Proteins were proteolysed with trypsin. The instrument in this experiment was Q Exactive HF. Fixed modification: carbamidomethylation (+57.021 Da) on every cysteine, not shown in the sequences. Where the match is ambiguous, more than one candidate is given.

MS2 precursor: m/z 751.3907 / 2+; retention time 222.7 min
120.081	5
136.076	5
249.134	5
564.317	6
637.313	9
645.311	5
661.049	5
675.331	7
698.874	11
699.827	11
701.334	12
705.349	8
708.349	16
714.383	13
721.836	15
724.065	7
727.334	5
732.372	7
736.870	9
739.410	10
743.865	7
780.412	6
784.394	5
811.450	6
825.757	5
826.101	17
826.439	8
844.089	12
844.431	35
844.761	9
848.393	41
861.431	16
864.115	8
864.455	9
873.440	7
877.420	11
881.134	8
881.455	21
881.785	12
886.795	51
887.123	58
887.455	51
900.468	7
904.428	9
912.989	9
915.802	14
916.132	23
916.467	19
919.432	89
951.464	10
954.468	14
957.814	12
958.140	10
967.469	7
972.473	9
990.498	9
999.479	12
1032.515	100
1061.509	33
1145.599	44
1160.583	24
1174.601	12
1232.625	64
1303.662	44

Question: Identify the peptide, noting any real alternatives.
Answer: TPASLLAFYEAYR (prob. 99%)

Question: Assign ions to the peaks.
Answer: 120.081: F immonium; 136.076: Y immonium; 848.393: y(6)+; 919.432: y(7)+; 1032.515: y(8)+; 1145.599: y(9)+; 1232.625: y(10)+; 1303.662: y(11)+

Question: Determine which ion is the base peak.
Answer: Ion y(8)+ is the peak at m/z 1032.515: the last 8 residues (LAFYEAYR), charge 1+.

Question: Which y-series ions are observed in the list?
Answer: y6, y7, y8, y9, y10 and y11.

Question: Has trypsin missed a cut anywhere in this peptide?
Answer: Missed cleavages: none.

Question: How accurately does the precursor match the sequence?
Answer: The expected m/z is 751.3879, making the error +3.7 ppm.